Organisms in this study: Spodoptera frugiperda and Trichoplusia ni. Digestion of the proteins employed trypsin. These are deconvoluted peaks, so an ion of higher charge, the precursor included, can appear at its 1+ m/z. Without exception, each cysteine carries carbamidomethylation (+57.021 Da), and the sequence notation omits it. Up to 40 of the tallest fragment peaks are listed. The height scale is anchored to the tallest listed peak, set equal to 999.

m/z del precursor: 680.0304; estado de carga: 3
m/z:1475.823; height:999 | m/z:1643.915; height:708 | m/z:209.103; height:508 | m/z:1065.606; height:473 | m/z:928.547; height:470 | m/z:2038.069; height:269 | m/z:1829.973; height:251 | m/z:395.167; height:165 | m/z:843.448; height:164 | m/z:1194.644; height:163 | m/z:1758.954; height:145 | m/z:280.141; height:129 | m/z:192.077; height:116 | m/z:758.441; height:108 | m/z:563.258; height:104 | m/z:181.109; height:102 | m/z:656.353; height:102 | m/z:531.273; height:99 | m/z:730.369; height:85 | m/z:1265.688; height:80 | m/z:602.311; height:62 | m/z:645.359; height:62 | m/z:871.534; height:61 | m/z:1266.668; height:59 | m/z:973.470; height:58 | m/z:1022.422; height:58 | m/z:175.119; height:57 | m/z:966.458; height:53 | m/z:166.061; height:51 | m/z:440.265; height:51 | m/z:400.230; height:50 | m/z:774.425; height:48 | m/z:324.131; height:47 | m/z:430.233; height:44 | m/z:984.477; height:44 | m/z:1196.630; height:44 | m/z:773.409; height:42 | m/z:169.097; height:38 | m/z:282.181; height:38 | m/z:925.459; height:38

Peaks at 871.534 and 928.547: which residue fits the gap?
With a residue mass of 57.021, glycine (G) matches the gap of 57.013.

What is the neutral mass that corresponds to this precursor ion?
Applying (m/z − 1.00728) × 3 yields 2037.069 Da.

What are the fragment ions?
y(1) 175.12, y(5) 645.36, y(6) 758.44, y(7) 871.53, y(8) 928.55, y(9) 1065.61, y(10) 1194.64, y(11) 1265.69, y(13) 1475.82, y(15) 1643.92, y(16) 1758.95, y(17) 1829.97, y(18)+++ 656.35, b(2) 209.10, b(3) 280.14, b(4) 395.17, b(6) 563.26, b(10) 973.47, a(2) 181.11, p 2038.07, PA internal 169.10, APL internal 282.18, HAD internal 324.13

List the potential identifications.
AHADPAPLAEHGLIEELVR
Conf.: firm, 99%